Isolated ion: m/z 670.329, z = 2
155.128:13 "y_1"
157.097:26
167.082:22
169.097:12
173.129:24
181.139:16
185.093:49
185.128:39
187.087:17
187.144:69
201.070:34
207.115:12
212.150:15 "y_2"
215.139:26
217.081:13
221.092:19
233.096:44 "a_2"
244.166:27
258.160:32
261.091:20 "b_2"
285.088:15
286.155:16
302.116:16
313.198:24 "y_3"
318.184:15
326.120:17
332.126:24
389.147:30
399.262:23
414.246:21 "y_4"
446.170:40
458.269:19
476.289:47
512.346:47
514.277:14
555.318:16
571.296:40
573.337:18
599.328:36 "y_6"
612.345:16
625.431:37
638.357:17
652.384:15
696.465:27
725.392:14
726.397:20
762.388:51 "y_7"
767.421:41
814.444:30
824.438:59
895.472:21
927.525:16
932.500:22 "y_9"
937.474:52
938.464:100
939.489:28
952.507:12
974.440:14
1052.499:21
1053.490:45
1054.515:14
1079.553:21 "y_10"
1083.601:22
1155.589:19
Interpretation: EMFGLYGQTTGK[Label:13C(6)15N(2)] (prob. 99%)
Modified residues: a heavy SILAC label on K12; Molecular formula: C53[13C]6H90N12[15N]2O19S; Monoisotopic mass: 1338.6369 Da; Residues whose order the peaks leave open: E1-M2, G4-L5, G7-Q8

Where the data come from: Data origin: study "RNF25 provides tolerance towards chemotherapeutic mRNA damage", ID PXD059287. organism=Homo sapiens. The study asks how cells tolerate RNA damage caused by the chemotherapeutic nucleoside analogue azacytidine, and identifies RNF25 as a resistance factor and GCN1/GCN2 as mediators of the integrated stress response. Triple-SILAC-labelled HAP1 cells of different genotypes (control AAVS, RNF25, GCN1 or GCN2 knockout) were treated with cytidine or azacytidine for 4 hours. Labels were pooled, and ubiquitylome (diGly) and phosphoproteome enrichments were analysed. The sample: strain: HAP1; material: cells; dose: 5 µM; time: 4 hours; extract: diGly (ubiquitin remnant) peptide enrichment. The proteins underwent trypsin digestion. These are HCD spectra acquired on Q Exactive Plus.